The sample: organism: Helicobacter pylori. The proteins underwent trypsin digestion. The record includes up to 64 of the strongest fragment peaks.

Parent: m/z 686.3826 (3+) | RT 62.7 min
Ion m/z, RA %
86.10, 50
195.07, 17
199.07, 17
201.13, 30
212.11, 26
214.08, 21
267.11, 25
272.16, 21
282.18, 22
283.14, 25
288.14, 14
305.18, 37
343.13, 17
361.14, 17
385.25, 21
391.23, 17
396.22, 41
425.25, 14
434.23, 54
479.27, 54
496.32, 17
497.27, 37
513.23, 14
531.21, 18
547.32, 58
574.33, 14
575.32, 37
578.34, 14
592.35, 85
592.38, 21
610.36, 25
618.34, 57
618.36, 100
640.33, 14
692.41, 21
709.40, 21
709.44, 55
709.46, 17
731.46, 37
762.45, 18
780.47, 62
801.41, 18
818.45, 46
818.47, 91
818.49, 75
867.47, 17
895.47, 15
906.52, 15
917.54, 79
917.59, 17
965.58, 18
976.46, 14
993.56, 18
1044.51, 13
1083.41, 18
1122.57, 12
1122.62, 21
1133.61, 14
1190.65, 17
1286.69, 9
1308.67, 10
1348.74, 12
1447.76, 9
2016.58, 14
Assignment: NPAITLVASGSEVSLALESAK [0.99]
Elemental formula: C89H153N23O32; Calculated monoisotopic mass: 2056.1052 Da; Mass error: +10.1 ppm; Share of listed intensity explained: 59%; Cleavages seen: 14 of 20; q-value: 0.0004; Source protein: Transketolase (tkt, A0AAE7TS84); Protein positions: 531-551; Organism: Helicobacter pylori; Neutral mass: 2056.126 Da; Stretches of unproven order: N1-A3, S11-E12, S14-L15, S19-K21
Peak labels: 86.10 imm L/I, 201.13 y2-17, 272.16 internal SLA, 282.18 internal PAI, 283.14 b3, 305.18 y3, 385.25 internal TLVA, 396.22 b4, 434.23 y4, 479.27 b5-18, 497.27 b5, 547.32 y5, 592.35 b6-18, 610.36 b6, 618.36 y6, 692.41 b7-17, 709.44 b7, 762.45 b8-18, 780.47 b8, 818.47 y8, 906.52 b10-18, 917.54 y9, 993.56 b11-18, 1122.57 b12-18, 1133.61 y11, 1190.65 y12, 1308.67 b14-18, 1447.76 y15